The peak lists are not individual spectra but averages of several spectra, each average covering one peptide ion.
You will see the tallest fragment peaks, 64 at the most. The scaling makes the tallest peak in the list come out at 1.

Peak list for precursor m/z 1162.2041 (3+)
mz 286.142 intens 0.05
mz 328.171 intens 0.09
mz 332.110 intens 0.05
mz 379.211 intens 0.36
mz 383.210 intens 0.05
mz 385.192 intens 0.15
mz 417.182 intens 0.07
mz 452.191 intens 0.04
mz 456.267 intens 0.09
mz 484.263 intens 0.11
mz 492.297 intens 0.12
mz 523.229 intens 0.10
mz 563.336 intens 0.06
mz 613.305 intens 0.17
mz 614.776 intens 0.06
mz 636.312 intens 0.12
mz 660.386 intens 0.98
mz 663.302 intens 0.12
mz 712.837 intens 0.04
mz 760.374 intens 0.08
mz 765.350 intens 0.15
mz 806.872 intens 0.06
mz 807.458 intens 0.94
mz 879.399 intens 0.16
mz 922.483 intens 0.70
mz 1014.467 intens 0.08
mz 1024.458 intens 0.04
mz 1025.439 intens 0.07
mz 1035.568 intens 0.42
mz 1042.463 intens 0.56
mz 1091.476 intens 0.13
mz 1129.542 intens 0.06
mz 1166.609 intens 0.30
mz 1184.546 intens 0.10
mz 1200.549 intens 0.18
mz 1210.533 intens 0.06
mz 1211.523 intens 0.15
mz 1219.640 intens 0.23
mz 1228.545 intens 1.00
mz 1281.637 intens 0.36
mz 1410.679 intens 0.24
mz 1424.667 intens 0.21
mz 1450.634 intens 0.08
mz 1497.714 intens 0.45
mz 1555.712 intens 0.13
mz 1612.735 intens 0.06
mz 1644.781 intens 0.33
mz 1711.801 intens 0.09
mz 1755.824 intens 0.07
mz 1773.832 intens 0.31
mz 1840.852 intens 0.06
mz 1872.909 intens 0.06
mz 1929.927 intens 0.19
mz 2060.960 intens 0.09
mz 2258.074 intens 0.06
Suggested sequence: GQEHALENYWPVMGVEFSEDMLDFPALFGR (firm, 99%)
Monoisotopic mass: 3483.5904 Da | Share of listed intensity explained: 93% | Protein match: tRNA (guanine-N(7)-)-methyltransferase (trmB, P0A8I5) | Species: Escherichia coli
Fragment assignments: y3 379.211, y4 492.297, y5 563.336, y6 660.386, y7 807.458, y8 922.483, y9 1035.568, y10 1166.609, y11 1281.637, y12 1410.679, y13 1497.714, y14 1644.781, y15 1773.832, y16 1872.909, y17 1929.927, y18 2060.960, b4 452.191, b5 523.229, b6 636.312, b7 765.350, b8 879.399, b9 1042.463, b10 1228.545, b10²⁺ 614.776, b11²⁺ 663.302, b12 1424.667, b12²⁺ 712.837, b13 1555.712, b14 1612.735, b14²⁺ 806.872, b15 1711.801, b16 1840.852, y15-H2O 1755.824, b9-H2O 1024.458, b9-NH3 1025.439, b10-H2O 1210.533, b10-NH3 1211.523, a9 1014.467, a10 1200.549, internal-GVE 286.142, internal-PVM 328.171, internal-SED 332.110, internal-WPV 383.210, internal-PVMG 385.192, internal-MGVE 417.182, internal-PVMGV 484.263, internal-PVMGVE 613.305

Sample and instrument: The sample is from Escherichia coli. Fragmented using HCD.